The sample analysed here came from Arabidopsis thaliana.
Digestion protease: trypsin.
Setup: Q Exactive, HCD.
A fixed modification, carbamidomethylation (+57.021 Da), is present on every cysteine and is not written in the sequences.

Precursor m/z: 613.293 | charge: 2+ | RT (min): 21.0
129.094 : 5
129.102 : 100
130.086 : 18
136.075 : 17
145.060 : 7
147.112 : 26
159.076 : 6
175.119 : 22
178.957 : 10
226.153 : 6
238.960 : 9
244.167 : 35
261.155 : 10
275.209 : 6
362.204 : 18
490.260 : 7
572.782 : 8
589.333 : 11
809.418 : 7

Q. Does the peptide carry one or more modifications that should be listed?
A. No modifications to list.

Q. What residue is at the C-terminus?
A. Lysine (K)

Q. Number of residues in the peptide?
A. Its length is 12 residues.

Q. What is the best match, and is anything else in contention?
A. GSGTNGYVQTNK (prob. 99%)

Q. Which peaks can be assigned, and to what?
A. 129.10 (y1-H2O); 147.11 (y1); 362.20 (y3); 130.09 (y1-NH3); 136.08 (Y immonium); 589.33 (y5); 261.16 (y2); 490.26 (y4); 145.06 (b2); 809.42 (y7)

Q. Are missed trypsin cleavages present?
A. The peptide contains none.

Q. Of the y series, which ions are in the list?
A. y1, y2, y3, y4, y5 and y7.